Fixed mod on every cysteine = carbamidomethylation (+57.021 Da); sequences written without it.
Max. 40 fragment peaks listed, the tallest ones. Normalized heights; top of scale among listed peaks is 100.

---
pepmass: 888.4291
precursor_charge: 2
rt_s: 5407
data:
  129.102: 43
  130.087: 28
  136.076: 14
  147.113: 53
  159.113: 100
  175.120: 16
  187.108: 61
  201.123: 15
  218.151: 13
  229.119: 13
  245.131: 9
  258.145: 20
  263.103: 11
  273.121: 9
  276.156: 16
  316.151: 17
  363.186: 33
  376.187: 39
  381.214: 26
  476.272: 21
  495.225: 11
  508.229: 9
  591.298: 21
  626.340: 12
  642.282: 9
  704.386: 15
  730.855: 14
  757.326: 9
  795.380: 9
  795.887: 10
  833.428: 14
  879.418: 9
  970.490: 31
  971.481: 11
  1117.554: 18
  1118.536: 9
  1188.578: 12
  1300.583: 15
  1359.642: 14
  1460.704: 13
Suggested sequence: SVETGNAFHEIDLSEK (almost certain, 99%)
Molecular formula: C76H118N20O29 | Error: +3.5 ppm | Matched intensity: 73% | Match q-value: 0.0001 | From protein: UPF0587 protein F46B6.12 (F46B6.12, Q9BI88) | Taxon: Caenorhabditis elegans | Neutral mass: 1774.844 Da
Peak identities: 129.102 = y1-H2O | 130.087 = y1-NH3 | 147.113 = y1 | 159.113 = a2 | 187.108 = b2 | 201.123 = int. LS | 229.119 = int. VE | 258.145 = y2-H2O | 273.121 = int. TGN | 276.156 = y2 | 316.151 = b3 | 363.186 = y3 | 476.272 = y4 | 591.298 = y5 | 704.386 = y6 | 730.855 = y13++ | 795.380 = y14++ | 795.887 = y14++ isotope | 833.428 = y7 | 879.418 = parent-H2O++ | 970.490 = y8 | 1117.554 = y9 | 1300.583 = b12 | 1460.704 = y13

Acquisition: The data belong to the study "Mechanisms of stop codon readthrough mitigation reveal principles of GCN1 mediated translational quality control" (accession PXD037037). The study's record names Caenorhabditis elegans and Homo sapiens. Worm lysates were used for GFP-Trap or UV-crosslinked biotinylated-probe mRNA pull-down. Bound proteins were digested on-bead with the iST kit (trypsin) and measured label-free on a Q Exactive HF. The enzyme used for digestion was trypsin. Instrument and fragmentation method: Q Exactive HF, HCD.